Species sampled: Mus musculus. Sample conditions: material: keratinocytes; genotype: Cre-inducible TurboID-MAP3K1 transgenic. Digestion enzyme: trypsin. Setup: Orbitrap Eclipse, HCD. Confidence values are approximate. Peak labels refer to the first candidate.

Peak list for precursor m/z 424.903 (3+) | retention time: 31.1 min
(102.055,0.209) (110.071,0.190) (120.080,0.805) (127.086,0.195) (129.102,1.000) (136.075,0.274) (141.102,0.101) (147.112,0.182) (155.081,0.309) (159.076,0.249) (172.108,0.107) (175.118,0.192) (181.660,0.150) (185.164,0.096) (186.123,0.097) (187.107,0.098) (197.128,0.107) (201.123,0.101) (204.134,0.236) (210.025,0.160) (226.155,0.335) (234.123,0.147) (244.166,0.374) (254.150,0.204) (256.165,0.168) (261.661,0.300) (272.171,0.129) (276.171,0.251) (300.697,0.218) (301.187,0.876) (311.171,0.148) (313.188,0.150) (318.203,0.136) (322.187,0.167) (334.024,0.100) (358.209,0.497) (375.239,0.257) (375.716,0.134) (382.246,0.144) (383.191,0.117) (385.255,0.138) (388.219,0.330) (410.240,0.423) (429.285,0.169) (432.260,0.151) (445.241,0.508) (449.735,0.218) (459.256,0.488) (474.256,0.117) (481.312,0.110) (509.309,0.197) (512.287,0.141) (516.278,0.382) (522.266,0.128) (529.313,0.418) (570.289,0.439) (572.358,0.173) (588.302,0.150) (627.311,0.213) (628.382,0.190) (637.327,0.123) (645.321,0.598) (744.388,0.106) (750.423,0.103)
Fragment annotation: imm F (120.080), y1-H2O (129.102), y1 (147.112), y2-H2O (226.155), y2 (244.166), internal VPG (254.150), b2 (276.171), y3 (301.187), b3-NH3 (358.209), b3 (375.239), internal KVPG (382.246), y4 (388.219), y9++ (449.735), y5 (459.256), b5-NH3 (512.287), b5 (529.313), y6-H2O (627.311), b6 (628.382), y6 (645.321), y7 (744.388)
Call: FKVPGVE(+57.02)ASGPK
Confidence: about even
Also possible: FKVPGVEASGPK(+57.02) - less likely
These differ only in where the modification sits.